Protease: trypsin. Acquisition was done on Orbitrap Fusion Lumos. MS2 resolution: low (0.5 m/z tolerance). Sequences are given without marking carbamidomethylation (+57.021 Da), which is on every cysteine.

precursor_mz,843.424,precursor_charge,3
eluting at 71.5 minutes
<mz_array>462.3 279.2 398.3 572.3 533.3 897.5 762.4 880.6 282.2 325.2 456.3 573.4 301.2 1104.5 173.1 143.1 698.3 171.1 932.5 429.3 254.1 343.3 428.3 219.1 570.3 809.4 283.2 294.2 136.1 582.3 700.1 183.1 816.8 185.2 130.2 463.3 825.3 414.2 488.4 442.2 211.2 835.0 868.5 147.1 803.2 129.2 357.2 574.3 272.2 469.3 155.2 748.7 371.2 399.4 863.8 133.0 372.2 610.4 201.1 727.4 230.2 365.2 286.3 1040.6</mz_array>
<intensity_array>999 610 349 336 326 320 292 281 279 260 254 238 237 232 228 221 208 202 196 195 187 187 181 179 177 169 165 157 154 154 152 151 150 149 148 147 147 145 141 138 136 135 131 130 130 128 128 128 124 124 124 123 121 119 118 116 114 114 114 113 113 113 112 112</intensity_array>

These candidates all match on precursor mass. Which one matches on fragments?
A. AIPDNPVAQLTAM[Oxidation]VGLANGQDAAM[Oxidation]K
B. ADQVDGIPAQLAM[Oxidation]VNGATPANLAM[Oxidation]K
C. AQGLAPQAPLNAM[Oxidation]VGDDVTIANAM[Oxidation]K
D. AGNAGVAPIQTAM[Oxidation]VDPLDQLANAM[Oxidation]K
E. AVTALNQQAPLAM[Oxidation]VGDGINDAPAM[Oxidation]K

Result: E, AVTALNQQAPLAM[Oxidation]VGDGINDAPAM[Oxidation]K. Per candidate, the matched b and y ions number 6 for A, 6 for B, 5 for C, 7 for D and 17 for E.

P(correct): 0.99
Fragment annotation: 462.3 = y4; 533.3 = y5; 897.5 = b9; 762.4 = y7; 456.3 = b5; 1104.5 = y11; 143.1 = a2; 698.3 = b7; 171.1 = b2; 932.5 = y9; 254.1 = b3-18; 343.3 = b4; 428.3 = a5; 570.3 = b6; 809.4 = b8-17; 294.2 = y2; 183.1 = y3^2; 816.8 = y16^2; 463.3 = y4+i; 147.1 = y1; 272.2 = b3; 365.2 = y3